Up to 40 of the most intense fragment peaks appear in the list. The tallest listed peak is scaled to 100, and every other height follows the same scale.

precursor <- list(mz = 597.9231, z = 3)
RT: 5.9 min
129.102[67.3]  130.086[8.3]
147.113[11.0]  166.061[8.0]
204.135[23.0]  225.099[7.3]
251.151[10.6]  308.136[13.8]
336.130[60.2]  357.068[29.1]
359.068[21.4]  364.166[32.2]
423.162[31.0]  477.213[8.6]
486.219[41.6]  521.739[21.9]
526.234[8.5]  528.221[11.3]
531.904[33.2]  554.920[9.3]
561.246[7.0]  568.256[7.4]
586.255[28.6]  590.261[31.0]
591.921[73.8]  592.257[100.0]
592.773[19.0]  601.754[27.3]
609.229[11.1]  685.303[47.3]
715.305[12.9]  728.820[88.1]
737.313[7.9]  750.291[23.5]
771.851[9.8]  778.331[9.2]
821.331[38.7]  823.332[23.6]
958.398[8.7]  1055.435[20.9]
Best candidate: [-17.0265]-QSHSGEKPHAC[+57.0215]PEC[+57.0215]GK
How sure: near certain
PTMs: cyclisation to pyroglutamate on the N-terminus, carbamidomethylation on C11 and carbamidomethylation on C14
Formula: C72H110N24O26S2
Error: +0.6 ppm
Protein: Zinc finger protein 444 (ZNF444, Q8N0Y2)
Protein's organism: Homo sapiens
Fragment matches: 129.102 [y_1-H2O]; 130.086 [y_1-NH3]; 147.113 [y_1]; 204.135 [y_2]; 225.099 [internal SH]; 308.136 [a_3]; 336.130 [b_3]; 364.166 [y_3]; 423.162 [b_4]; 477.213 [b_9-H2O 2+]; 486.219 [b_9 2+]; 521.739 [b_10 2+]; 528.221 [y_9 2+]; 531.904 [y_14 3+]; 590.261 [y_5]; 591.921 [precursor-H2O 3+]; 592.257 [precursor-H2O 3+ iso1]; 601.754 [b_11 2+]; 609.229 [b_6]; 685.303 [y_12 2+]; 728.820 [y_13 2+]; 737.313 [b_7]; 750.291 [y_6]; 821.331 [y_7]; 823.332 [b_15 2+]; 958.398 [y_8]; 1055.435 [y_9]

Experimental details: Material from Homo sapiens was analysed. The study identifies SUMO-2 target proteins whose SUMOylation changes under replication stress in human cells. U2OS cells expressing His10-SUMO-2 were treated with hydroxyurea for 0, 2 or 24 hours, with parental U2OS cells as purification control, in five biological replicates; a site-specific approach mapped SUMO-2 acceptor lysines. Sample conditions: strain: U2OS; treatment: hydroxyurea; time: 24 h; extract: His10-SUMO-2 conjugate purification (denaturing). Proteins were digested with trypsin. MS2 fragmentation method: HCD.